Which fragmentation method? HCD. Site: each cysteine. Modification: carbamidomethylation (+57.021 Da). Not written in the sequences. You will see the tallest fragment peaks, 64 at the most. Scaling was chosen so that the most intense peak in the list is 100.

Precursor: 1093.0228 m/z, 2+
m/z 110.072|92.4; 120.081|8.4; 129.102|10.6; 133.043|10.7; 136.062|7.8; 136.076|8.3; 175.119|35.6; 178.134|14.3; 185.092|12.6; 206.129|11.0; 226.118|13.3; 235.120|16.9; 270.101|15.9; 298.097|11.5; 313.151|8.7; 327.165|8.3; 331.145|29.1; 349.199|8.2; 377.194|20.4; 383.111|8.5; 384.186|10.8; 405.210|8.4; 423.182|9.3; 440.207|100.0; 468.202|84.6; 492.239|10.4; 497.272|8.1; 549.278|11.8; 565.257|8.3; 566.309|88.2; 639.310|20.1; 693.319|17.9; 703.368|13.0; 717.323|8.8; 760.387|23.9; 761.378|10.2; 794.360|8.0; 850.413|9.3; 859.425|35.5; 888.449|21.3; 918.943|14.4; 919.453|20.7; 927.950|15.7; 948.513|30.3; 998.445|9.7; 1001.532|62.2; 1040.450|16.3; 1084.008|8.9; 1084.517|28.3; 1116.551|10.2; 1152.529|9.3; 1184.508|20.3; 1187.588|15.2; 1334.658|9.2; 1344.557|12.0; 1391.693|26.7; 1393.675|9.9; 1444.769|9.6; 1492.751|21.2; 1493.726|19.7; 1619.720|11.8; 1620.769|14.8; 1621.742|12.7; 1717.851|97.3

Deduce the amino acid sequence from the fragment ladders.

Given a precursor m/z of 1093.0228 and a charge of 2+, the neutral mass equals 2184.031 Da.

y ladder as read from the C-terminus, with water plus a proton (19.018) as the base:
y1 175.119: +156.101 = R
y(n) 566.309: +391.190 = a gap, not read here
y(n) 703.368: +137.059 = H
y(n) 760.387: +57.019 = G
y(n) 888.449: +128.062 = Q
y(n) 1001.532: +113.083 = L/I
y(n) 1116.551: +115.019 = D
y(n) 1187.588: +71.037 = A
y(n) 1334.658: +147.070 = F
y(n) 1391.693: +57.035 = G
y(n) 1492.751: +101.058 = T
y(n) 1717.851: +225.100 = possibly P + Q
Delta (MH+ - last y): 467.19 = a gap, not read here

Series: b; read from: N-terminus; start: a proton (1.007):
b(n) 331.145: +330.138 = a gap, not read here
b(n) 468.202: +137.057 = H
b(n) 565.257: +97.055 = P
b(n) 693.319: +128.062 = Q
b(n) 794.360: +101.041 = T
b(n) 998.445: +204.085 = possibly F + G
b(n) 1184.508: +186.063 = possibly W, or A + D, or E + G
b(n) 1619.720: +435.212 = a gap, not read here

Reading, N- to C-terminus: [330.138]HPQTGFADLQGH[391.190]R (unresolved stretches are given as masses). Any L could be I.

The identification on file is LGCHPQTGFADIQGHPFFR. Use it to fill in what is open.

330.138 Da is LGC(cam), whose residues add up to 330.136.
391.190 Da is PFF, whose residues add up to 391.190.
Total: 2184.032 Da calculated, 2184.031 Da from the precursor.

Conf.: 99%
Ion assignments:
110.07	Imm-H
120.08	Imm-F
133.04	Imm-C(cam)
175.12	y1
226.12	internal PQ
235.12	internal HP
270.10	internal CH-CO
298.10	internal CH
327.17	internal PQT
331.15	b3
384.19	internal PQTG
440.21	a4
468.20	b4
549.28	y4-NH3
565.26	b5
566.31	y4
693.32	b6
703.37	y5
760.39	y6
794.36	b7
850.41	y15-H2O^2
859.43	y15^2
888.45	y7
918.94	y16-H2O^2
919.45	y16-NH3^2
927.95	y16^2
998.45	b9
1001.53	y8
1084.01	p-H2O^2
1084.52	p-NH3^2
1116.55	y9
1184.51	b11
1187.59	y10
1334.66	y11
1391.69	y12
1492.75	y13
1619.72	b15
1620.77	y14
1717.85	y15